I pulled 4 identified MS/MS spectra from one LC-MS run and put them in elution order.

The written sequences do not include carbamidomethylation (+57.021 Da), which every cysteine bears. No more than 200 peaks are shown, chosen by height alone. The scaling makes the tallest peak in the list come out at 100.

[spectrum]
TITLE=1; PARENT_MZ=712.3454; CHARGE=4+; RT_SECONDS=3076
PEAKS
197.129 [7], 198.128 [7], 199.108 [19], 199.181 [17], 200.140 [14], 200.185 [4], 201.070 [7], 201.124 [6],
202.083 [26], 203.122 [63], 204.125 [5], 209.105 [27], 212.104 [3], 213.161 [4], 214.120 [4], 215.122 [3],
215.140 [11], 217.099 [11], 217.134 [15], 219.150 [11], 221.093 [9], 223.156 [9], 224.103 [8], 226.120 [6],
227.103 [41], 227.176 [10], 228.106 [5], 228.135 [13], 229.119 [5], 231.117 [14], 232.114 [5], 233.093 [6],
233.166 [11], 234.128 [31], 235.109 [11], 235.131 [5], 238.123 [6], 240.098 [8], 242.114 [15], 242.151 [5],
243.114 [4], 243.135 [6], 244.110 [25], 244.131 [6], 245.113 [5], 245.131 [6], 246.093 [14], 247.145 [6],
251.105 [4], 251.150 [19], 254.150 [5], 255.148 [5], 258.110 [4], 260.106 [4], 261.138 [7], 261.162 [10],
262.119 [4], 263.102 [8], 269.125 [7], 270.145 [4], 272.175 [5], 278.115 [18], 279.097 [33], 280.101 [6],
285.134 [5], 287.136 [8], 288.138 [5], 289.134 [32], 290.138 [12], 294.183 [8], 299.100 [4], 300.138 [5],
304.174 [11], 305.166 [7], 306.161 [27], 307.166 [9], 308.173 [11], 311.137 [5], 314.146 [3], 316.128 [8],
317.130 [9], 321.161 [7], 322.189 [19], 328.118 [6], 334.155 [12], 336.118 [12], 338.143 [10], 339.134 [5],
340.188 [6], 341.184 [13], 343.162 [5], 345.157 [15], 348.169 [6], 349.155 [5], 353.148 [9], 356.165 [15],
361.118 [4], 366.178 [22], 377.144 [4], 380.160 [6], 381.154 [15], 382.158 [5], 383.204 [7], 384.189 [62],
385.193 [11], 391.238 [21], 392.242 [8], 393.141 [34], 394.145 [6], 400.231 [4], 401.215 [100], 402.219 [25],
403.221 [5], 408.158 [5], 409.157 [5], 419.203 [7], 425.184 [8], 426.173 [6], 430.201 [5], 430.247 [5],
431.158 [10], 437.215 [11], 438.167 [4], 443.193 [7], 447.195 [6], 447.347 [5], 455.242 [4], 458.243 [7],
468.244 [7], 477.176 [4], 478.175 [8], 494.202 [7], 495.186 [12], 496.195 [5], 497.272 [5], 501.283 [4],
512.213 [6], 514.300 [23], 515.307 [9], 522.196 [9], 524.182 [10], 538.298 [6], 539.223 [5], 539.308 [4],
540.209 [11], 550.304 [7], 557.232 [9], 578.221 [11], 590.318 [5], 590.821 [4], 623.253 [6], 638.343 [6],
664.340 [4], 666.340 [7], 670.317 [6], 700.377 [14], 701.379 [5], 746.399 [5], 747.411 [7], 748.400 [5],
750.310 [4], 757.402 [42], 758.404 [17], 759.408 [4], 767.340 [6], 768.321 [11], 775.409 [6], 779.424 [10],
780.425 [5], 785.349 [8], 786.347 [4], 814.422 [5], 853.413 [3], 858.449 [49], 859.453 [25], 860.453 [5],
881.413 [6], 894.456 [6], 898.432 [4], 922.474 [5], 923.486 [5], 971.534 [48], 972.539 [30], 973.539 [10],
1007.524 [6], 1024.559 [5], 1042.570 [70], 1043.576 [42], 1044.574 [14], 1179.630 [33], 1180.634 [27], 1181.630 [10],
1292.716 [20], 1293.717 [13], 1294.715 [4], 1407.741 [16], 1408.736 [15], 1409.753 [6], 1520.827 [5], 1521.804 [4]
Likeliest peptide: VMGGYDFPGSNSNIDLHALTGWIPER - good
Identified fragments: 203.122 is a2+ | 204.125 is a2+ isotope | 224.103 is internal PGS-H2O | 231.117 is b2+ | 242.114 is internal PGS | 243.114 is internal PGS isotope | 246.093 is internal MGG | 278.115 is internal GGY | 287.136 is y2-NH3+ | 316.128 is internal NSN | 322.189 is internal LHA | 336.118 is internal GYD | 340.188 is internal IPE | 343.162 is internal NID | 345.157 is b4+ | 366.178 is internal DLH | 383.204 is y3-H2O+ | 384.189 is y3-NH3+ | 385.193 is y3-NH3+ isotope | 393.141 is internal GGYD | 394.145 is internal GGYD isotope | 401.215 is y3+ | 402.219 is y3+ isotope | 403.221 is y3+ 2nd isotope | 409.157 is internal MGGY | 437.215 is internal DLHA | 443.193 is internal PGSNS | 458.243 is internal LTGW | 497.272 is y4-NH3+ | 514.300 is y4+ | 515.307 is y4+ isotope | 557.232 is internal PGSNSN | 590.318 is y10++ | 590.821 is y10++ isotope | 623.253 is b6+ | 638.343 is y11-NH3++ | 700.377 is y5+ | 701.379 is y5+ isotope | 757.402 is y6+ | 758.404 is y6+ isotope | 759.408 is y6+ 2nd isotope | 858.449 is y7+ | 859.453 is y7+ isotope | 860.453 is y7+ 2nd isotope | 971.534 is y8+ | 972.539 is y8+ isotope | 973.539 is y8+ 2nd isotope | 1024.559 is y9-H2O+ | 1042.570 is y9+ | 1043.576 is y9+ isotope | 1044.574 is y9+ 2nd isotope | 1179.630 is y10+ | 1180.634 is y10+ isotope | 1181.630 is y10+ 2nd isotope | 1292.716 is y11+ | 1293.717 is y11+ isotope | 1294.715 is y11+ 2nd isotope | 1407.741 is y12+ | 1408.736 is y12+ isotope | 1520.827 is y13+

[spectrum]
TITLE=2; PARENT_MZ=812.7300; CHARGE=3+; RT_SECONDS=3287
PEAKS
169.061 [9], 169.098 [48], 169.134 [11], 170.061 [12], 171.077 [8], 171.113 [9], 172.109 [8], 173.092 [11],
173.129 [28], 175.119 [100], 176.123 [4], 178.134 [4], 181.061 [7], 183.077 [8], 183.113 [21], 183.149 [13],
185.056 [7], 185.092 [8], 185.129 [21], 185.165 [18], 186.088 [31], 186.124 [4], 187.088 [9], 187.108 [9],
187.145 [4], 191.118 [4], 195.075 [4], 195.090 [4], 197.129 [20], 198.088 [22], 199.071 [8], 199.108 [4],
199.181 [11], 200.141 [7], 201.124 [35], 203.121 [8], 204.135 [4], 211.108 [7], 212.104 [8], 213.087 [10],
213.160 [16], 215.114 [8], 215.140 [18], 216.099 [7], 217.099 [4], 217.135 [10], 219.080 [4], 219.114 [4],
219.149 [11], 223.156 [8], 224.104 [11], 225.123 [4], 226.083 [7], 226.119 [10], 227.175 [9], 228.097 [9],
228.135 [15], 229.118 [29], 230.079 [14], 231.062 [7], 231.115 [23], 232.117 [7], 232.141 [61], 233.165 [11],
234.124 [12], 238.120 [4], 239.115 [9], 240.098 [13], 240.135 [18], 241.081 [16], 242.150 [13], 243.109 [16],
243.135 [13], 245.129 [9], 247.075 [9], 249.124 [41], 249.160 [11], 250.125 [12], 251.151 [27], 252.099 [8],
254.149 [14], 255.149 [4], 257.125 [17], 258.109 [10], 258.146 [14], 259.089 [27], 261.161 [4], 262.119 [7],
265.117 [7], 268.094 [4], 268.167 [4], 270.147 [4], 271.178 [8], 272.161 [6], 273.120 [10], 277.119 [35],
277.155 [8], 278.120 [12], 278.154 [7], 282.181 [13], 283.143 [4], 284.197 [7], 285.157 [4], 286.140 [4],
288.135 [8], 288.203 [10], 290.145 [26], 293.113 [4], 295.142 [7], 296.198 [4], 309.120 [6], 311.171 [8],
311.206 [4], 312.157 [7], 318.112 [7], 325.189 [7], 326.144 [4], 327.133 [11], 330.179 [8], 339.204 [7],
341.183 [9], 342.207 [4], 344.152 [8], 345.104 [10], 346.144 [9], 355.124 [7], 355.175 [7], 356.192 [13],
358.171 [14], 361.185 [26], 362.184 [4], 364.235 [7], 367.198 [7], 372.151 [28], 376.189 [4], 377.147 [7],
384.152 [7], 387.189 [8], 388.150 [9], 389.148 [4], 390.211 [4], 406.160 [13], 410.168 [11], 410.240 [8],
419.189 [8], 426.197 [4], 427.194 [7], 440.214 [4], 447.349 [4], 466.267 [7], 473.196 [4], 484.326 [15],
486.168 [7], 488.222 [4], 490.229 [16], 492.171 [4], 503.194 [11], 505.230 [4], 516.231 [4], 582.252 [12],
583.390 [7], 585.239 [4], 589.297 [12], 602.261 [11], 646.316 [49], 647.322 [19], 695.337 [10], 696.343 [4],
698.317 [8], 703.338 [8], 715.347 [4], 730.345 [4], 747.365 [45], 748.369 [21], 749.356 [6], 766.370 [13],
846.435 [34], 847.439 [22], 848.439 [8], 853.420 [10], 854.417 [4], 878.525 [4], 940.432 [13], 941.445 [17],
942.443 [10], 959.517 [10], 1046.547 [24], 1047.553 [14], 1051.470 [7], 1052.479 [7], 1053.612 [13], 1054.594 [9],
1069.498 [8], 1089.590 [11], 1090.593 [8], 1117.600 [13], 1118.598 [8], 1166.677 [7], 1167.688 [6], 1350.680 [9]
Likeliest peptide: NAADMVLLDDNFASIVTGVEEGR - firm
Identified fragments: 169.061 is b2-NH3+ | 175.119 is y1+ | 176.123 is y1+ isotope | 186.088 is b2+ | 215.114 is y2-NH3+ | 232.141 is y2+ | 239.115 is b3-H2O+ | 240.098 is b3-NH3+ | 240.135 is internal VTG-H2O | 254.149 is internal ASI-H2O | 257.125 is b3+ | 258.109 is internal AAD | 258.146 is internal VTG | 272.161 is internal ASI | 286.140 is internal GVE | 318.112 is internal ADM | 345.104 is internal DDN | 346.144 is internal DMV | 355.124 is b4-NH3+ | 361.185 is y3+ | 362.184 is y3+ isotope | 372.151 is b4+ | 377.147 is internal DNF | 387.189 is internal TGVE | 389.148 is internal AADM | 473.196 is y4-NH3+ | 486.168 is b5-NH3+ | 490.229 is y4+ | 492.171 is internal DDNF | 503.194 is b5+ | 585.239 is b6-NH3+ | 589.297 is y5+ | 602.261 is b6+ | 646.316 is y6+ | 647.322 is y6+ isotope | 698.317 is b7-NH3+ | 715.347 is b7+ | 730.345 is y7-NH3+ | 747.365 is y7+ | 748.369 is y7+ isotope | 846.435 is y8+ | 847.439 is y8+ isotope | 848.439 is y8+ 2nd isotope | 959.517 is y9+ | 1046.547 is y10+ | 1047.553 is y10+ isotope | 1117.600 is y11+ | 1118.598 is y11+ isotope

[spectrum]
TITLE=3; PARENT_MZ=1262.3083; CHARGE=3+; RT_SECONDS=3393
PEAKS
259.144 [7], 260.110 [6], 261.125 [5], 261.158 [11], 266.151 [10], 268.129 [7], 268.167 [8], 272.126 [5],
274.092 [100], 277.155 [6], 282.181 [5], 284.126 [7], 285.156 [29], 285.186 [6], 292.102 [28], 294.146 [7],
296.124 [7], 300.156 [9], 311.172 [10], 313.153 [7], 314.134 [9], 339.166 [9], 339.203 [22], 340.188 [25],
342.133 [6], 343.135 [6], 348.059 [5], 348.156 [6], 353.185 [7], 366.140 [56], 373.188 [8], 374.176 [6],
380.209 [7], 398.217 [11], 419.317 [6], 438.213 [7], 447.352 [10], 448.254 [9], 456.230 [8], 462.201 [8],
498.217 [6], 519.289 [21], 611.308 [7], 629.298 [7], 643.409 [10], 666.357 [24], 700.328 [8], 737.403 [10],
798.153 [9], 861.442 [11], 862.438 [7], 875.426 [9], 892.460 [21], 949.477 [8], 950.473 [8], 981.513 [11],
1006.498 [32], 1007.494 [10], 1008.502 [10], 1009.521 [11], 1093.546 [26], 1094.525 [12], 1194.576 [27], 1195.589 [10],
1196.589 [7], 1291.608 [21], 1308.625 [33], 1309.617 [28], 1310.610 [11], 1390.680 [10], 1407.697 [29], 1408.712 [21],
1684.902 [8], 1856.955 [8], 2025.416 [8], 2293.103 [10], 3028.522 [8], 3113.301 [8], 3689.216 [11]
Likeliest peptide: GNIADPSSPELLHFLFGPLQMIVNTSGGPEFASSVR - good
Identified fragments: 268.129 is b3-NH3+ | 268.167 is internal GPL | 272.126 is internal PSS | 284.126 is internal ADP | 285.156 is b3+ | 296.124 is internal SPE-H2O | 300.156 is internal IAD | 314.134 is internal SPE | 339.166 is b4-NH3+ | 339.203 is internal PLQ | 340.188 is internal PEL | 348.156 is internal EFA | 398.217 is internal LHF | 438.213 is y8-NH3++ | 448.254 is y4+ | 498.217 is internal PSSPE | 519.289 is y5+ | 611.308 is internal PSSPEL | 666.357 is y6+ | 737.403 is internal PELLHF | 861.442 is b16-NH3++ | 875.426 is y8-NH3+ | 892.460 is y8+ | 949.477 is y9+ | 950.473 is y9+ isotope | 1006.498 is y10+ | 1007.494 is y10+ isotope | 1008.502 is y10+ 2nd isotope | 1093.546 is y11+ | 1194.576 is y12+ | 1195.589 is y12+ isotope | 1196.589 is y12+ 2nd isotope | 1291.608 is y13-NH3+ | 1308.625 is y13+ | 1390.680 is y14-NH3+ | 1407.697 is y14+ | 1408.712 is y14+ isotope

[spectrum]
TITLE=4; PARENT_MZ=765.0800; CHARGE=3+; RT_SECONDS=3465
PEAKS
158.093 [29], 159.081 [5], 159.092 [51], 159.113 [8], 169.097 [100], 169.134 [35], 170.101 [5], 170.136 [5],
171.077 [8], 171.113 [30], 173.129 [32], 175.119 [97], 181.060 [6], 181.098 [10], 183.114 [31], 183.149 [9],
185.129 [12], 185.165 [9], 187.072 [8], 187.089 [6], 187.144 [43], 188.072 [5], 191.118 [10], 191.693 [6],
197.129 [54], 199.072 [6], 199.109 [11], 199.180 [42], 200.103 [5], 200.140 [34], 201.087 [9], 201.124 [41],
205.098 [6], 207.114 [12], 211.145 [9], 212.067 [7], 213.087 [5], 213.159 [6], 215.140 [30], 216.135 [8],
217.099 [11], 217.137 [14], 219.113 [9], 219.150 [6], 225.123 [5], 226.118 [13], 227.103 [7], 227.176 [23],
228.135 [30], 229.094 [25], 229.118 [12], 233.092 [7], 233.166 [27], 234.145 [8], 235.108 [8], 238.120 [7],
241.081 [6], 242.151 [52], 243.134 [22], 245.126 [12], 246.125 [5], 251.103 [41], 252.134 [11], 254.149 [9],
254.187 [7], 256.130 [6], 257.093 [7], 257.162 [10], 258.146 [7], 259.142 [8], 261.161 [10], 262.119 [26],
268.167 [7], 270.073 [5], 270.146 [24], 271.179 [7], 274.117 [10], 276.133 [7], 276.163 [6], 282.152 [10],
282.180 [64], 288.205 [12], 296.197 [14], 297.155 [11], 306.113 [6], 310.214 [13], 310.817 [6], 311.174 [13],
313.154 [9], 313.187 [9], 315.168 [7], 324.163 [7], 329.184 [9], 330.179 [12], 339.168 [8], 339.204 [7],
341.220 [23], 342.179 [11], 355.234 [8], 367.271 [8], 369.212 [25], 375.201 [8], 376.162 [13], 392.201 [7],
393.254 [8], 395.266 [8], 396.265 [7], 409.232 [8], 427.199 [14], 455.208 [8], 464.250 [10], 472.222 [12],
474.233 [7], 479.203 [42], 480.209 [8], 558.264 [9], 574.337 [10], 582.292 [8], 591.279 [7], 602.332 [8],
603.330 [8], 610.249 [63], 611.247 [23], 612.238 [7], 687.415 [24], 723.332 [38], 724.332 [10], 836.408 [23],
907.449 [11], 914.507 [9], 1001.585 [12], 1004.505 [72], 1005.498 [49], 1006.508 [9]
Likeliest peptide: GALLFNNIFSIVPAILMGCSR - good
Identified fragments: 158.093 is y1-NH3+ | 175.119 is y1+ | 242.151 is b3+ | 245.126 is y2-NH3+ | 268.167 is internal VPA | 282.180 is internal PAI | 310.214 is internal IVP | 342.179 is internal NNI | 355.234 is b4+ | 375.201 is internal LFN | 376.162 is internal FNN | 395.266 is internal PAIL | 479.203 is y4+ | 480.209 is y4+ isotope | 610.249 is y5+ | 611.247 is y5+ isotope | 723.332 is y6+ | 724.332 is y6+ isotope | 836.408 is y7+ | 907.449 is y8+ | 1004.505 is y9+

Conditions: The sample material stems from Homo sapiens. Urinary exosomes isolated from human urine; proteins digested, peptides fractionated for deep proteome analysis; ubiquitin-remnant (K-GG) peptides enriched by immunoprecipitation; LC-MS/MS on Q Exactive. Sample conditions: material: urinary exosomes. Cleavage enzyme: trypsin. Frag. method: HCD.